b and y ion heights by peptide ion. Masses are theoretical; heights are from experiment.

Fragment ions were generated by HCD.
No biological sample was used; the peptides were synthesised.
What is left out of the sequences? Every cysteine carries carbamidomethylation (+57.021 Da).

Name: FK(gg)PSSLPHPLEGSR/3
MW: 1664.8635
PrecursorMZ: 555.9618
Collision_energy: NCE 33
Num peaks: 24
175.119 50 y1
319.172 110 y3
329.680 90 y6²⁺
390.214 170 b2
398.209 80 y7²⁺
446.735 230 y8²⁺
448.215 80 y4
503.277 40 y9²⁺
504.767 10 b8²⁺
546.793 70 y10²⁺
561.299 70 y5
574.298 30 b4
590.309 150 y11²⁺
638.836 949 y12²⁺
658.352 999 y6
661.330 20 b5
759.905 10 y13²⁺
774.414 80 b6
795.411 150 y7
871.467 10 b7
892.464 999 y8
1005.548 30 y9
1092.580 60 y10
1179.612 60 y11

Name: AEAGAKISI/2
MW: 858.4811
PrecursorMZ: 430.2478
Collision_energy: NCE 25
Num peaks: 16
132.102 90 y1
201.087 899 b2
219.134 100 y2
272.124 90 b3
294.689 10 y6²⁺
329.146 10 b4
330.208 40 y7²⁺
332.218 10 y3
400.183 20 b5
460.313 80 y4
531.350 50 y5
588.372 330 y6
641.362 70 b7
659.409 999 y7
728.394 80 b8
788.451 30 y8

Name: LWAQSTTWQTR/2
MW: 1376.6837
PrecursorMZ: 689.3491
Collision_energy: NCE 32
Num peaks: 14
175.119 40 y1
276.167 50 y2
300.171 430 b2
371.208 90 b3
404.225 70 y3
499.266 10 b4
590.305 100 y4
632.807 10 y10²⁺
691.352 120 y5
792.400 180 y6
879.432 500 y7
1007.490 380 y8
1078.528 999 y9
1264.607 30 y10

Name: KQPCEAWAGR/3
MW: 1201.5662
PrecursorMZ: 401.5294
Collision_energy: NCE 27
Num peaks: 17
152.092 10 y3²⁺
175.119 180 y1
232.140 170 y2
245.132 60 y4²⁺
257.161 70 b2
257.626 30 b4²⁺
303.178 759 y3
322.147 30 b5²⁺
354.214 40 b3
473.714 60 y8²⁺
489.257 999 y4
514.244 140 b4
560.294 270 y5
643.287 240 b5
689.337 100 y6
714.324 150 b6
849.367 10 y7